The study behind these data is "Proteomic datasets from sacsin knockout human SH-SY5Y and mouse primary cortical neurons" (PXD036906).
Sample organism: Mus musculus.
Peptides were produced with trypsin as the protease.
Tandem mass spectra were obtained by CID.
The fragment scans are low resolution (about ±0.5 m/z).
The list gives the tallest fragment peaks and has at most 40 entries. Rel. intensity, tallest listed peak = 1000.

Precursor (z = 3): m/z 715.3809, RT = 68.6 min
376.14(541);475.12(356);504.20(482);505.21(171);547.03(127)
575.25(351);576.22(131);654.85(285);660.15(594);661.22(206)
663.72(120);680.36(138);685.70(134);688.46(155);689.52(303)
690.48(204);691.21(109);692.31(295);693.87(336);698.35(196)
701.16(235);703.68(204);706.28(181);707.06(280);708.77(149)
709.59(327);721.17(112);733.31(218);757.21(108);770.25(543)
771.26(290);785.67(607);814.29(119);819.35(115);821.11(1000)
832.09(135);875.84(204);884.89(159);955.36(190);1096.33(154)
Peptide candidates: {"[TMT6plex]-FQVDITYTEGGEAQK[TMT6plex]": "confident, 99%"}
Modified residues: a TMT 6/10/11-plex tag on the N-terminus and a TMT 6/10/11-plex tag on K15
Theoretical neutral mass: 2143.1203 Da
Precursor error: +0.3 ppm
Share of listed intensity explained: 43%
Protein: Serine/threonine-protein kinase BRSK2 (Brsk2, Q69Z98)
Position in protein: 590-604
Organism: Mus musculus
Precursor neutral mass: 2143.121 Da
Annotated peaks:
  376.14 y1
  504.20 y2
  575.25 y3
  1096.33 b7
  663.72 b9²⁺
  692.31 b10²⁺
  721.17 b11²⁺
  785.67 b12²⁺
  821.11 b13²⁺
  814.29 b5-H2O
  654.85 b9-H2O²⁺
  884.89 b14²⁺ or y14²⁺
  709.59 p-H2O³⁺